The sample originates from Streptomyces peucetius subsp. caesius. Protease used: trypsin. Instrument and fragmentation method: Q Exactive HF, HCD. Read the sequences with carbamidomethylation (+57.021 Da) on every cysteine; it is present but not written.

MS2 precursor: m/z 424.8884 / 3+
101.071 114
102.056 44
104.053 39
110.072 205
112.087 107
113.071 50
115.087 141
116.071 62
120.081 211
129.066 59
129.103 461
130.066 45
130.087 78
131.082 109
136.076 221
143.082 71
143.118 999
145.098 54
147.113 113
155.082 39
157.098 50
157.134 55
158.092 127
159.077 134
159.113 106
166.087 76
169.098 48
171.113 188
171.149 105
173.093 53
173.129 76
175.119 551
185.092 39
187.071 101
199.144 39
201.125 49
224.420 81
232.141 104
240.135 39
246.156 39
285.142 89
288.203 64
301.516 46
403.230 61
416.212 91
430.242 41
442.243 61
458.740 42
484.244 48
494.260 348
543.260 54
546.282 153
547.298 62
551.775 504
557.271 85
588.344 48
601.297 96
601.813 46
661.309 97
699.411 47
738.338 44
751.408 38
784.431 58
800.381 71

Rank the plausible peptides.
AVDAVRDWNAR
Conf.: almost certain

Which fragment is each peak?
175.119: y1+, 246.156: y2+, 546.282: y4+, 661.309: y5+, 458.740: y7++, 494.260: y8++, 551.775: y9++, 171.113: b2+, 158.092: y1-NH3+, 800.381: y6-NH3+, 543.260: y9-NH3++, 143.118: a2+, 159.077: DA-CO internal, 187.071: DA internal, 442.243: DAVR internal, 112.087: imm(R-NH3)

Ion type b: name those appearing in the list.
b2.

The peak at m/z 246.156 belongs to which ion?
Identity of m/z 246.156: y2+ - the last 2 residues (AR), charge 1+.

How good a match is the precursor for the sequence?
The calculated m/z is 424.8863, so the error is +4.9 ppm.